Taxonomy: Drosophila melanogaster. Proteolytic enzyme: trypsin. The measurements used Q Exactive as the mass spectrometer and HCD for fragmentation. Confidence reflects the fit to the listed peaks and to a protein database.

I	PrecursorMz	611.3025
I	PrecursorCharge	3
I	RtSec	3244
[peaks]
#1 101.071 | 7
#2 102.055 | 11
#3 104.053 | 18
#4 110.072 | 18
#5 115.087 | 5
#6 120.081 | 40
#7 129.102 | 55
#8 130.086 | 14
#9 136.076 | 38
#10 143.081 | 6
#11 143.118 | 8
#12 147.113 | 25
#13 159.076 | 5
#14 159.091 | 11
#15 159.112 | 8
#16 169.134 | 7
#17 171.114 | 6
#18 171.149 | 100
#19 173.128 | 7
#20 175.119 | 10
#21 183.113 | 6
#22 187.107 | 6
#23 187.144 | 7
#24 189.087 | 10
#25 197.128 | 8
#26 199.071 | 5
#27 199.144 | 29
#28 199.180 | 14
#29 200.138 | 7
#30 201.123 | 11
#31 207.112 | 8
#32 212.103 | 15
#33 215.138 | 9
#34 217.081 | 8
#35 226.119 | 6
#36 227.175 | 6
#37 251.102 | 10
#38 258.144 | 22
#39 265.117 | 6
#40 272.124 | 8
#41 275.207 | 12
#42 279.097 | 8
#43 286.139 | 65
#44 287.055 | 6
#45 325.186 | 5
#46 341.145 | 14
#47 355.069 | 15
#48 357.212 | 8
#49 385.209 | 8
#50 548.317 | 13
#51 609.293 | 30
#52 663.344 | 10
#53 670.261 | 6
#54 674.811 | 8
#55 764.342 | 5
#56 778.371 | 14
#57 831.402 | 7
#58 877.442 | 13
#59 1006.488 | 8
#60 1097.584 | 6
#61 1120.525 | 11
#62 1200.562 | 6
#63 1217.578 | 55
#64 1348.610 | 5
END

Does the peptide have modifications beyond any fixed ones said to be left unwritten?
Negative.

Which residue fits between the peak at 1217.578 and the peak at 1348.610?
Here the gap is 131.032, a match for methionine (M) with its residue mass of 131.040.

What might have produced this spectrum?
VVDGLMPNEVDDSWKK (0.99)

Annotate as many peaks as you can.
171.149,a_2
286.139,int(DGL)
129.102,y_1-H2O
1217.578,y_10
609.293,y_10^2
199.144,b_2
147.113,y_1
104.053,imm(M)
212.103,int(PN)
778.371,y_6
341.145,int(PNE)
130.086,y_1-NH3
548.317,y_4
877.442,y_7
275.207,y_2
159.091,imm(W)
102.055,imm(E)
1120.525,y_9
663.344,y_5
674.811,y_11^2
143.118,int(GL-CO)
272.124,int(VDG)
1006.488,y_8
385.209,int(VDGL)
1200.562,y_10-NH3
171.114,int(GL)
1348.610,y_11

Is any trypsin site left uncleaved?
The chain stayed uncut after K15, which makes 1.